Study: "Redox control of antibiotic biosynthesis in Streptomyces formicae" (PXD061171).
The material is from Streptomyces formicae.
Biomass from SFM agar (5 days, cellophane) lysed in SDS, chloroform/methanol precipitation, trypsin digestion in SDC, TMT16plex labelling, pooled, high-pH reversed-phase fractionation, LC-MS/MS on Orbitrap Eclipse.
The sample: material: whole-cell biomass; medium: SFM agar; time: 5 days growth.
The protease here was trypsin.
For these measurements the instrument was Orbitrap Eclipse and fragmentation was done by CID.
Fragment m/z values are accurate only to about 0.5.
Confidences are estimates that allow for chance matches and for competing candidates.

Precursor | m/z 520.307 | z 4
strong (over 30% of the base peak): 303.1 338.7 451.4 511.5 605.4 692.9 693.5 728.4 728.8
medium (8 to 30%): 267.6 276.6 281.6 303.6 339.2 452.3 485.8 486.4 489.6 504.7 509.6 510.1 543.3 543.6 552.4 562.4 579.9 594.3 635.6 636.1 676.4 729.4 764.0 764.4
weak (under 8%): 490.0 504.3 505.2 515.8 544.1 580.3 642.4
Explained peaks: 451.4 [y1]; 452.3 [y1 13C]; 511.5 [y7++]; 515.8 [p-H2O++++]; 552.4 [y2]; 579.9 [b8++]; 594.3 [b3]; 676.4 [y4-H2O]; 692.9 [b10++]; 728.4 [b11++]; 764.0 [b12++]
Leading candidate: (tmtpro)-TSTPLRPTPEAATK(tmtpro)
Reliability: very high
Calculated monoisotopic mass: 2077.2028 Da | Matched intensity: 38% | Bonds covered: 7 of 13 | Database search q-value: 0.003 | Neutral mass: 2077.199 Da | Residues whose order the peaks leave open: T1-T3, P4-P7, P9-E10